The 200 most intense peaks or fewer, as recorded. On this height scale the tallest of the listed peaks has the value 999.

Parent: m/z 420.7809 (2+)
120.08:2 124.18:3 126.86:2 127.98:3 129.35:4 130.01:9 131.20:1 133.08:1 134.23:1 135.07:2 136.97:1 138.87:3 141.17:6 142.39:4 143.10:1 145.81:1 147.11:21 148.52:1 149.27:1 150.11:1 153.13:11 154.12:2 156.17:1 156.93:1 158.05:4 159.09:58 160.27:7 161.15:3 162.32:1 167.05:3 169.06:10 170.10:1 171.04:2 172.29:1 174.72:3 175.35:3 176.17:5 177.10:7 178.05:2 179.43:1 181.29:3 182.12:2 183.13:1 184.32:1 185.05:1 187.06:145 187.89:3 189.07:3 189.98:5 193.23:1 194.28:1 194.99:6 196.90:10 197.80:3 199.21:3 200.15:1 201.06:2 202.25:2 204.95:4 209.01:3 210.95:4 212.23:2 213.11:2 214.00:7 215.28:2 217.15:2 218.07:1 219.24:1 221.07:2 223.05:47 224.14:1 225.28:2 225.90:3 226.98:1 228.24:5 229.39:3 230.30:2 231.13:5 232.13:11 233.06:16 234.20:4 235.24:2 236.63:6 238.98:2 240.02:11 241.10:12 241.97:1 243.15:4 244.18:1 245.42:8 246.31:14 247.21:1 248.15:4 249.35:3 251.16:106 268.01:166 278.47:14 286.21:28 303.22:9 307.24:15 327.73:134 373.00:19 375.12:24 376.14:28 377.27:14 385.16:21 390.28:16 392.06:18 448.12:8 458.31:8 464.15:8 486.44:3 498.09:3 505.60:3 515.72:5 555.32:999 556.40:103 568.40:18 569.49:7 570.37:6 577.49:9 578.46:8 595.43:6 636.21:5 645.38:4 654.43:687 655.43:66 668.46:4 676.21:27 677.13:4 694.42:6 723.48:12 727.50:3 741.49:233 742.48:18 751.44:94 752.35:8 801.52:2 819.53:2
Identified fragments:
mz,ion
147.11,y1 +K
555.32,y5
654.43,y6 +V
327.73,y6^2
741.49,y7 +S
187.06,b2 +VS
286.21,b3 +V
268.01,b3-18
159.09,a2
556.40,y5 13C
655.43,y6 13C
742.48,y7 13C
Hits:
- VSVPVIVK | 99%
PTMs: none | Elemental formula: C40H73N9O10 | Calculated mass: 839.5480 Da | Intensity explained: 75% | Protein's organism: Bacillus subtilis | Order not shown by the fragments: P4-V7

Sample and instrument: Sample origin: Bacillus subtilis subsp. subtilis str. 168. Sample conditions: strain: 168; material: cells; medium: LB; extract: anti-FLAG affinity pull-down, in-gel tryptic digest. Digested with trypsin. Measurements were performed with Q Exactive Plus as the instrument. The fragment scans are low resolution (about ±0.5 m/z).